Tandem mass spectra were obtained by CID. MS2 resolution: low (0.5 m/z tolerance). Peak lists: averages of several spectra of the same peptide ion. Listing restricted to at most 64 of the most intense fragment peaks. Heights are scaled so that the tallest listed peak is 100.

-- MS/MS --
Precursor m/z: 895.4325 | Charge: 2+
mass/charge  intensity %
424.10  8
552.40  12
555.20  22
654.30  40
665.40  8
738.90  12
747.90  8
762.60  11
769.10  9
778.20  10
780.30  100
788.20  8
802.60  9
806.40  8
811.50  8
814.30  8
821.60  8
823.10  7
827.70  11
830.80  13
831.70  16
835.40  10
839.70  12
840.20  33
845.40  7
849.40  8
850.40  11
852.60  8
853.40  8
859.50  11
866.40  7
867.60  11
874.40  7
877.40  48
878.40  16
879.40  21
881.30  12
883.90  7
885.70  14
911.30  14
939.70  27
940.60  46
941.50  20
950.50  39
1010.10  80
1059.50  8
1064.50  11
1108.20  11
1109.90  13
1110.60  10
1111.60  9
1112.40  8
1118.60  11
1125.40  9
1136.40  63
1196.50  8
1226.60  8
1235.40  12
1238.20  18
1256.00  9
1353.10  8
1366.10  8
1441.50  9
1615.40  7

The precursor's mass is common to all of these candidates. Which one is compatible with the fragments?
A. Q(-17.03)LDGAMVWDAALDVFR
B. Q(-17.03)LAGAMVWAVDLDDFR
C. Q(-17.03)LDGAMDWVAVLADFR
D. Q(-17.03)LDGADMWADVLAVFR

B, Q(-17.03)LAGAMVWAVDLDDFR. Matched b and y fragment ions: 3 for A, 18 for B, 2 for C and 2 for D.

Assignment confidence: 99%
Ions assigned:
b5+: 424.10
y4+: 552.40
b6+: 555.20
b7+: 654.30
y5+: 665.40
y13++: 747.90
y6+: 780.30
b8-NH3+: 823.10
b8+ or y15++: 840.20
y7+: 879.40
b9+: 911.30
y8+: 950.50
b11+: 1125.40
y9+: 1136.40
y10+: 1235.40